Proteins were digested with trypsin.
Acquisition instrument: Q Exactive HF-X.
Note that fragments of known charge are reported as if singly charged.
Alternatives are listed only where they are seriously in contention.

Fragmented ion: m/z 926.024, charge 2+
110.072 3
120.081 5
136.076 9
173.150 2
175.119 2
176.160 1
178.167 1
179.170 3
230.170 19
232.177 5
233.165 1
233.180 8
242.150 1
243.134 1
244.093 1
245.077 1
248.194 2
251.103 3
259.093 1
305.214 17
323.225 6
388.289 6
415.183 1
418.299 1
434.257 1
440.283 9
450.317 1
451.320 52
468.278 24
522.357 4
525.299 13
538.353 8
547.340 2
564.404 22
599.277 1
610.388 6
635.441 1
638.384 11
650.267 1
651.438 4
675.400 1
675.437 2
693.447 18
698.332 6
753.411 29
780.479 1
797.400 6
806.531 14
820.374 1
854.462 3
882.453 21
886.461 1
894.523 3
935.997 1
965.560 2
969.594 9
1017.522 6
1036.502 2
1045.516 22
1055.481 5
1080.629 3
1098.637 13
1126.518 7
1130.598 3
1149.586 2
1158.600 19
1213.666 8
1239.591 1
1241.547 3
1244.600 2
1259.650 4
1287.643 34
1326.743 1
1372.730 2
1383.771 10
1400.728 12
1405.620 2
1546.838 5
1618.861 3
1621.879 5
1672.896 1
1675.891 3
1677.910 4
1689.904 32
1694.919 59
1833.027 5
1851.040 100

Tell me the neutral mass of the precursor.
A neutral mass of 1850.033 Da follows from (m/z − 1.00728) × 2.

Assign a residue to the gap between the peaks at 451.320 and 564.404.
Peak-to-peak difference 113.084; matches leucine or isoleucine (L/I), residue mass 113.084.

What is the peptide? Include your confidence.
1) [TMTpro]-YGIDEYLEIK[TMTpro] 0.99

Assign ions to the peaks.
136.076  Y immonium
243.134  int(LE)
245.077  int(DE)
305.214  cleaved tag
415.183  int(GIDE)
440.283  a1
451.320  y1
468.278  b1
525.299  b2
564.404  y2
610.388  a3
638.384  b3
675.437  y3-H2O
693.447  y3
753.411  b4
806.531  y4
854.462  a5
882.453  b5
969.594  y5
1017.522  a6
1045.516  b6
1080.629  y6-H2O
1098.637  y6
1158.600  b7
1213.666  y7
1259.650  a8
1287.643  b8
1326.743  y8
1372.730  a9
1383.771  y9
1400.728  b9
1851.040  precursor